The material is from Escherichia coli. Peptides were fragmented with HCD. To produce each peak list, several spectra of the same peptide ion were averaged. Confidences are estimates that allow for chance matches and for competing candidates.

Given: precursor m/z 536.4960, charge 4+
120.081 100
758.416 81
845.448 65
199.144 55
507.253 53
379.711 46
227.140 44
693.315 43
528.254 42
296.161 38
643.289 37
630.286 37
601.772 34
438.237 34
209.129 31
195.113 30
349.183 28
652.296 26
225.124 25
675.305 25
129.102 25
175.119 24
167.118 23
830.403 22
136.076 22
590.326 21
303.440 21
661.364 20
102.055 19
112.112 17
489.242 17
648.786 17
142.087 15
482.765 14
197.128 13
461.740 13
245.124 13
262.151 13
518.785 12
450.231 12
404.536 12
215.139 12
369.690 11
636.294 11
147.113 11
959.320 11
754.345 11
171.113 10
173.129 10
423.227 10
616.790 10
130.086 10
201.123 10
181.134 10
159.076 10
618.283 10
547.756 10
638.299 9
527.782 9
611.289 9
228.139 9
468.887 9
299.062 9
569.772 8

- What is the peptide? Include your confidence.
  1. AGFRLGSHNDM(ox)TFGEGTSSR (99%)

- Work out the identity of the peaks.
  102.055 immonium E | 120.081 immonium F | 175.119 y1 | 245.124 y2-NH3 | 262.151 y2 | 349.183 y3 | 450.231 y4 | 461.740 b9-H2O^2 | 489.242 y5-H2O | 507.253 y5 | 528.254 b10^2 | 601.772 b11^2 | 618.283 y6-H2O | 636.294 y6 | 643.289 b12-H2O^2 | 652.296 b12^2 | 675.305 y7-H2O | 693.315 y7 | 754.345 b14^2

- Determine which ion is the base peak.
  m/z 120.081 is identified as immonium F, representing the immonium ion of phenylalanine.

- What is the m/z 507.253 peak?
  m/z: 507.253 | Ion: y5 | Description: the last 5 residues (GTSSR), charge 1+

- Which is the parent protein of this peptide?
  Antigen 43 (flu, P39180), residues 920 to 939.